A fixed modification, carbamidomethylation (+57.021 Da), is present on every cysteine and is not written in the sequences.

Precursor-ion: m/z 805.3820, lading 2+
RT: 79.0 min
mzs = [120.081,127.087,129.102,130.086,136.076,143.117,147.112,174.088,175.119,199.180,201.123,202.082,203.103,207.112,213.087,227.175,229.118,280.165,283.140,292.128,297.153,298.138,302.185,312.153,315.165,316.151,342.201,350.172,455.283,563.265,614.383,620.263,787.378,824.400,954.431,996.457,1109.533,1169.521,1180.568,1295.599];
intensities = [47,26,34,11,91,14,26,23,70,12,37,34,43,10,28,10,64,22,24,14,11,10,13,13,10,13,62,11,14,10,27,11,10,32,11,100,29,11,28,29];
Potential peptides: {"NSLDAIGDYVCNIR": "99%"}
Modified residues: only the fixed ones | Molecular formula: C67H108N20O24S | Share of listed intensity explained: 53% | Backbone bonds with an ion: 7 of 13 | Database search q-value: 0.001 | Protein match: Dihydroorotate dehydrogenase (quinone), mitochondrial (PTTT1_LOCUS23700, A0A8J9TME6) | Position in protein: 216-229 | Species: Phaeodactylum tricornutum | Order not fixed by the main ion series: N1-S2, G7-D8, Y9-I13
Matched peaks: 996.46 [y8], 136.08 [Imm-Y], 175.12 [y1], 229.12 [int. LD], 201.12 [int. SL], 202.08 [b2], 824.40 [y6], 1295.60 [y11], 1109.53 [y9], 1180.57 [y10], 174.09 [a2], 316.15 [int. SLD], 297.15 [b3-H2O], 315.17 [b3], 298.14 [b3-NH3]

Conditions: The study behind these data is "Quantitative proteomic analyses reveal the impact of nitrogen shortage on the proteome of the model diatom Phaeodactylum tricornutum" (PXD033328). The sample comes from Phaeodactylum tricornutum. Experimental condition: strain: Pt1 CCMP2561; material: cells; time: 7 days. Enzyme used for proteolysis: trypsin. Mass spectrometer Q Exactive HF, fragmentation HCD.